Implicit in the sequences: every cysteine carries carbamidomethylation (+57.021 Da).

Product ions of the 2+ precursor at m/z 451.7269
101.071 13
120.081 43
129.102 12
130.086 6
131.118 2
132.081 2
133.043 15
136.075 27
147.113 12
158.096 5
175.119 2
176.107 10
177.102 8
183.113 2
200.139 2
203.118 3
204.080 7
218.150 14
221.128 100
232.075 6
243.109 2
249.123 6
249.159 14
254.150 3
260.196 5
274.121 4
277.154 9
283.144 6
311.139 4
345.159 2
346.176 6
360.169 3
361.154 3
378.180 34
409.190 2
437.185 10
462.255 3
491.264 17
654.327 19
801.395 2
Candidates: {"TFYLCAK": "99%"}
PTMs: only the fixed ones
Molecular formula: C42H63N9O11S
Calculated monoisotopic mass: 901.4368 Da
Precursor mass error: +2.7 ppm
Intensity explained: 85%
Protein match: Dual adapter for phosphotyrosine and 3-phosphotyrosine and 3-phosphoinositide (DAPP1, Q9UN19)
Observed mass: 901.439 Da
Order not shown by the fragments: none
Annotated peaks:
221.128  a2
120.081  immonium F
378.180  y3
136.075  immonium Y
654.327  y5
491.264  y4
133.043  immonium C(cam)
218.150  y2
249.159  int(YL-CO)
129.102  y1-H2O
147.113  y1
437.185  int(YLC)
277.154  int(YL)
204.080  int(CA-CO)
232.075  int(CA)
130.086  y1-NH3
249.123  b2
283.144  int(FY-CO)
311.139  int(FY)
274.121  int(LC)
361.154  y3-NH3
360.169  y3-H2O
200.139  y2-H2O
345.159  int(LCA)
801.395  y6

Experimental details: Sampled organism(s): Homo sapiens. The sample: clinical group: histologically normal; time: adult; material: platelets; extract: basic reversed-phase peptide fractionation; method: basic reversed-phase fractionation, LTQ Orbitrap Velos; fraction: 25. Proteins were cut into peptides with trypsin. Fragmentation method: HCD.